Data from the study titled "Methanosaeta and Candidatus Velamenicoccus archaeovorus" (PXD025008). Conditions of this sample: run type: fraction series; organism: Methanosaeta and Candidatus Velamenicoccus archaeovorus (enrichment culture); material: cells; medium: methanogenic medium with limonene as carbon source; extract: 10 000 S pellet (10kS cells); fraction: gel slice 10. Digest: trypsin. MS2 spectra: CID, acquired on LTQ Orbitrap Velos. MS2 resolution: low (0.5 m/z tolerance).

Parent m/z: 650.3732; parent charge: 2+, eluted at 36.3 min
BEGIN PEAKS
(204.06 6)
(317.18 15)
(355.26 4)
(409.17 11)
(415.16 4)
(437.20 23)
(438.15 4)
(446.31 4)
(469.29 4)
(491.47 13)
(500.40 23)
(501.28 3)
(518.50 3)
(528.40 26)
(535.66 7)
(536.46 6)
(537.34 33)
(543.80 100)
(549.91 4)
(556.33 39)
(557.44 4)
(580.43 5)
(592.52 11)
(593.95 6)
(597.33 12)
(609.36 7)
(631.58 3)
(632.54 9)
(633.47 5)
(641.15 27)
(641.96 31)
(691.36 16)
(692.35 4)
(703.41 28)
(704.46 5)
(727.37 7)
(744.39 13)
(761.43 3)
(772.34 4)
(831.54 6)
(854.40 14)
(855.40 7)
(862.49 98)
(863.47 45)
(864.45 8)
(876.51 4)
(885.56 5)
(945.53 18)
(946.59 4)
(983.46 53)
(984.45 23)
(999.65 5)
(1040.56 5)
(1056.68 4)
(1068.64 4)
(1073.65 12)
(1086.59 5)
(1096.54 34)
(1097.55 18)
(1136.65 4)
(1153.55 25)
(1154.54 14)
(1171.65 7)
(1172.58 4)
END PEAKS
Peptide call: IIQNQFPAQIK - 0.99
Molecular formula: C60H98N16O16
Calculated monoisotopic mass: 1298.7347 Da
Error: -2.2 ppm
Intensity explained: 28%
Order taken from the database: P7-Q9
Explained peaks:
m/z 355.26: b3
m/z 469.29: b4
m/z 537.34: y9^2
m/z 556.33: y5
m/z 557.44: y5 isotope
m/z 580.43: b5-NH3
m/z 593.95: y10^2
m/z 597.33: b5
m/z 641.15: precursor-H2O^2
m/z 703.41: y6
m/z 704.46: y6 isotope
m/z 727.37: b6-NH3
m/z 744.39: b6
m/z 831.54: y7
m/z 945.53: y8
m/z 946.59: y8 isotope
m/z 1040.56: b9
m/z 1073.65: y9
m/z 1136.65: b10-NH3
m/z 1153.55: b10
m/z 1154.54: b10 isotope